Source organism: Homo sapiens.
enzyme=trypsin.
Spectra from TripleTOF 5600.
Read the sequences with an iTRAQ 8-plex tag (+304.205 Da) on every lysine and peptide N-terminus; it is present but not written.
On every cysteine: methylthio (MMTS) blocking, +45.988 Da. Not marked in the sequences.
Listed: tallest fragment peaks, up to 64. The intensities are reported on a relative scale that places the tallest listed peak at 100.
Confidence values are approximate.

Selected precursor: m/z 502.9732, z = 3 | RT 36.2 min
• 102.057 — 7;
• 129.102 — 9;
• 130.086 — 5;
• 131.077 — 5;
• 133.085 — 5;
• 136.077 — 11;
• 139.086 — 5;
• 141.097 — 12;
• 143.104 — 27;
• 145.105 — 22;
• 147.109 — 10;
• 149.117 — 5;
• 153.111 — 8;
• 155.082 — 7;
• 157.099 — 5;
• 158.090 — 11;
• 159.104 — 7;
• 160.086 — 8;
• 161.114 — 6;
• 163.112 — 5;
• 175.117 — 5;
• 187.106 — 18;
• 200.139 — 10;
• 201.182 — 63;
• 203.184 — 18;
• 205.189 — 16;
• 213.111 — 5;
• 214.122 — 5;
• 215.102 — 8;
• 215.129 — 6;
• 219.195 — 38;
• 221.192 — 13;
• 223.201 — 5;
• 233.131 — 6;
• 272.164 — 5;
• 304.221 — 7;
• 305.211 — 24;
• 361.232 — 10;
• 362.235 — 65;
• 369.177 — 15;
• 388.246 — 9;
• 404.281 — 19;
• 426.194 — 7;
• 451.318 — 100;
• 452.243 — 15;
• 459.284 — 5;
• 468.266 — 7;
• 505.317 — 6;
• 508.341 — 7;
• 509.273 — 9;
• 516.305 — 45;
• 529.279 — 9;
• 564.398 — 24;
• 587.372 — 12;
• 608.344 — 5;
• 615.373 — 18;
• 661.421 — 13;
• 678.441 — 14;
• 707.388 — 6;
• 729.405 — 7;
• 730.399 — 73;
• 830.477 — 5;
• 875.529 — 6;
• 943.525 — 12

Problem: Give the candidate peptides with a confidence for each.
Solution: GPGVDVNLK
Assignment confidence: 99%
Other contenders: none

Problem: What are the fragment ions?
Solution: 451.318 -> y1, 730.399 -> b5, 362.235 -> b1, 516.305 -> b3, 305.211 -> cleaved tag, 564.398 -> y2, 615.373 -> b4, 369.177 -> PGVD internal, 678.441 -> y3, 661.421 -> y3-NH3, 459.284 -> b2

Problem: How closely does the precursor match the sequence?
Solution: Theoretical m/z 502.9748; mass error -3.3 ppm.

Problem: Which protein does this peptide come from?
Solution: Neuroblast differentiation-associated protein AHNAK (AHNAK, Q09666), residues 5435 to 5443.

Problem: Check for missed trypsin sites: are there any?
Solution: None present.